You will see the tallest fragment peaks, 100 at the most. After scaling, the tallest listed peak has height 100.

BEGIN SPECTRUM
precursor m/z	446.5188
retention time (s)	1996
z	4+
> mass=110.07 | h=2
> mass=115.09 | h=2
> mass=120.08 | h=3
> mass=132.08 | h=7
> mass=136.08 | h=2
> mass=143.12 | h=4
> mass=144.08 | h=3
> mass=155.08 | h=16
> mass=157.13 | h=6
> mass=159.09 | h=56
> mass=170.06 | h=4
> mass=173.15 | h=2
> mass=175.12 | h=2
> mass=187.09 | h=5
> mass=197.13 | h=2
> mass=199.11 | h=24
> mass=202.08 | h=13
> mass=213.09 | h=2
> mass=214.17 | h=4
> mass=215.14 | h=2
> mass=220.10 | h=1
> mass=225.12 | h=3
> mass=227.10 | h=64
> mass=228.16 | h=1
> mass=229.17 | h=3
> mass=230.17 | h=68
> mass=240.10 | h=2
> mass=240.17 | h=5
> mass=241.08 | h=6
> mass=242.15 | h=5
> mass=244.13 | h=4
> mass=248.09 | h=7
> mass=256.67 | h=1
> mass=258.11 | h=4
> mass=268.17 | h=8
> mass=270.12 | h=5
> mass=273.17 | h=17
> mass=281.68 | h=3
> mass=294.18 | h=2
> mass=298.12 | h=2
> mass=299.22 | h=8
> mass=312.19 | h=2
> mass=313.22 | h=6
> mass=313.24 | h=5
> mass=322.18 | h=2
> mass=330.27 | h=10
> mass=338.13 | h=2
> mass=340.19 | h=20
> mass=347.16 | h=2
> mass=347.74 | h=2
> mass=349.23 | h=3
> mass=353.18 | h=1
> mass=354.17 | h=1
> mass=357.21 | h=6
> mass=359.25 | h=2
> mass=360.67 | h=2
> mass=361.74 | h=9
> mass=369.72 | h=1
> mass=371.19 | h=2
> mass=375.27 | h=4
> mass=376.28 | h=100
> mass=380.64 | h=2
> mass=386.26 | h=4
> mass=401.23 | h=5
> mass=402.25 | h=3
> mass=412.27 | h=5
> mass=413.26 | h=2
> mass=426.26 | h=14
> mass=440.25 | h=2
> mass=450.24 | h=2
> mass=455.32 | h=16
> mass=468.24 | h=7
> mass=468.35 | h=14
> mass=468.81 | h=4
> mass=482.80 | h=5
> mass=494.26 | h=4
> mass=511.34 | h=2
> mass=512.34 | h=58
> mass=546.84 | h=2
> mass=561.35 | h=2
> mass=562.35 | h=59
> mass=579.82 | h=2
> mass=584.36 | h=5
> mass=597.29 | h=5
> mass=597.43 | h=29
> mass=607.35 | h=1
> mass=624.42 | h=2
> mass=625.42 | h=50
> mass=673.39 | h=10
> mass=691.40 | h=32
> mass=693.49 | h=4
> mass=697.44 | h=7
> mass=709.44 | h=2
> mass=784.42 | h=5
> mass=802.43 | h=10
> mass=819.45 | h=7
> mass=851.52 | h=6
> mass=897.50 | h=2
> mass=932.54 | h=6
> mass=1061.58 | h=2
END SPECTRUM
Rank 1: K(tmt)PGIPELQEWK(tmt)
How sure: probable, 95%
Modified residues: a TMT 6/10/11-plex tag on K1 and a TMT 6/10/11-plex tag on K11; Calculated mass: 1782.0446 Da; Error: +0.9 ppm; Share of listed intensity explained: 78%; Bonds covered: 9 of 10; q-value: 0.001; Order taken from the database: K1-P2
Peak annotations: {"376.28": "y1+ +K(tmt)", "562.35": "y2+ +W", "281.68": "y2++", "691.40": "y3+ +E", "819.45": "y4+ +Q", "932.54": "y5+ +L", "1061.58": "y6+ +E", "579.82": "y7++ +P", "455.32": "b2+ +K(tmt)P", "228.16": "b2++", "512.34": "b3+ +G", "256.67": "b3++", "625.42": "b4+ +I", "313.22": "b4++", "361.74": "b5++ +P", "851.52": "b6+ +E", "426.26": "b6++", "482.80": "b7++ +L", "546.84": "b8++ +Q", "359.25": "y1-NH3+", "273.17": "y2-NH3++", "673.39": "y3-H2O+", "802.43": "y4-NH3+", "401.23": "y4-H2O++", "330.27": "a1+", "597.43": "a4+", "155.08": "int PG", "199.11": "int PE-CO", "227.10": "int PE", "240.10": "int QE-H2O", "242.15": "int LQ", "258.11": "int QE", "268.17": "int PGI", "322.18": "int IPE-H2O", "340.19": "int IPE", "353.18": "int ELQ-H2O", "371.19": "int ELQ", "468.24": "int PELQ", "494.26": "int PGIPE", "597.29": "int PELQE", "607.35": "int PGIPEL", "159.09": "Imm-W", "230.17": "cleaved tag"}

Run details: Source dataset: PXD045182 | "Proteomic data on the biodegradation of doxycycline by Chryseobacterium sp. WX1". Source organism: Chryseobacterium sp. P567. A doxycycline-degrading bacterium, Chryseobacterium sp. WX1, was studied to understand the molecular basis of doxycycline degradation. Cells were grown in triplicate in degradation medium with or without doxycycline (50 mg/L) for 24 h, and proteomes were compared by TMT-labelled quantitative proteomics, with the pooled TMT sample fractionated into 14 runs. Conditions of this sample: strain: WX1; material: cells; time: 24 h; medium: doxycycline degradation medium. Proteolytic enzyme: trypsin. The measurements used Orbitrap Exploris 480 as the mass spectrometer and HCD for fragmentation.